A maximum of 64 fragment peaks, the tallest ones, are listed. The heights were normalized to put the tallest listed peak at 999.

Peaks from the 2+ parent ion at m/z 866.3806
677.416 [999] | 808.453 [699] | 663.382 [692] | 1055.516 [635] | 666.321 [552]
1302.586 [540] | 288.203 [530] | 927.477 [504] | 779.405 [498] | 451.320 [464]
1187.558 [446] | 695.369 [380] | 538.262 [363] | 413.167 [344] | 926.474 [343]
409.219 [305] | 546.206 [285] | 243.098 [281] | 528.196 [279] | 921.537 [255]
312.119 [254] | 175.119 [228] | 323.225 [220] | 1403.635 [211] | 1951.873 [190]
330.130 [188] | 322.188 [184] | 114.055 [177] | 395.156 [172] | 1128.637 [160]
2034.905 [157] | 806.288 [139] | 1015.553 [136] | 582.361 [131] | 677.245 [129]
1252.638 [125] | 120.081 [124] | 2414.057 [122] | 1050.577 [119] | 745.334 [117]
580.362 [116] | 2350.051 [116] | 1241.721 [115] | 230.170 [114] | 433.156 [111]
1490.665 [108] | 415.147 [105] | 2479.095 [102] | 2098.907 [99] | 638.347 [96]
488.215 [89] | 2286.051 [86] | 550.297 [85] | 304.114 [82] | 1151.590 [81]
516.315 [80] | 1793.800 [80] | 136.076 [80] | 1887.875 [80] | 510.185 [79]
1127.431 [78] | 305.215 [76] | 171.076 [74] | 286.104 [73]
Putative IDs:
- (+42.01)-AESTDMEFLQESFR [99%]
Mods: acetylation on the N-terminus; Formula: C74H110N18O28S; Explained intensity: 38%; Bond coverage: 12 of 13; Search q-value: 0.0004; Organism: Python bivittatus; Order not shown by the fragments: T4-D5
Annotation:
677.416 [999] [unassigned] | 808.453 [699] [unassigned] | 663.382 [692] [unassigned] | 1055.516 [635] [y_8] | 666.321 [552] [y_5]
1302.586 [540] [unassigned] | 288.203 [530] [unassigned] | 927.477 [504] [unassigned] | 779.405 [498] [y_6] | 451.320 [464] [unassigned]
1187.558 [446] [unassigned] | 695.369 [380] [unassigned] | 538.262 [363] [y_4] | 413.167 [344] [b_4-18] | 926.474 [343] [y_7]
409.219 [305] [y_3] | 546.206 [285] [b_5] | 243.098 [281] [b_2] | 528.196 [279] [b_5-18] | 921.537 [255] [unassigned]
312.119 [254] [b_3-18] | 175.119 [228] [y_1] | 323.225 [220] [unassigned] | 1403.635 [211] [unassigned] | 1951.873 [190] [unassigned]
330.130 [188] [b_3] | 322.188 [184] [y_2] | 114.055 [177] [b_1] | 395.156 [172] [unassigned] | 1128.637 [160] [unassigned]
2034.905 [157] [unassigned] | 806.288 [139] [b_7] | 1015.553 [136] [unassigned] | 582.361 [131] [unassigned] | 677.245 [129] [b_6]
1252.638 [125] [unassigned] | 120.081 [124] [Imm-F] | 2414.057 [122] [unassigned] | 1050.577 [119] [unassigned] | 745.334 [117] [y_12^2+]
580.362 [116] [unassigned] | 2350.051 [116] [unassigned] | 1241.721 [115] [unassigned] | 230.170 [114] [unassigned] | 433.156 [111] [int ESTD]
1490.665 [108] [unassigned] | 415.147 [105] [unassigned] | 2479.095 [102] [unassigned] | 2098.907 [99] [unassigned] | 638.347 [96] [unassigned]
488.215 [89] [unassigned] | 2286.051 [86] [unassigned] | 550.297 [85] [unassigned] | 304.114 [82] [int STD] | 1151.590 [81] [unassigned]
516.315 [80] [unassigned] | 1793.800 [80] [unassigned] | 136.076 [80] [unassigned] | 1887.875 [80] [unassigned] | 510.185 [79] [unassigned]
1127.431 [78] [unassigned] | 305.215 [76] [unassigned] | 171.076 [74] [unassigned] | 286.104 [73] [int STD-18]

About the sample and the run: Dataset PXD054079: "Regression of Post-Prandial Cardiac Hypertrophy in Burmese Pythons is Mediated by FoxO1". The sample was obtained from Python bivittatus. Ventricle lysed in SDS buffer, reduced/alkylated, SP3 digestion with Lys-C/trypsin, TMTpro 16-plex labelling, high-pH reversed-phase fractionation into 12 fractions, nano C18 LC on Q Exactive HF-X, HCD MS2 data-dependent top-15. Experimental condition: material: heart ventricle tissue; mixed: pooled feeding timepoints (TMT multiplex). Cleaved with trypsin. Acquired on Q Exactive HF-X. The peak lists were processed by MaxQuant, which moves fragments of known charge to their 1+ m/z.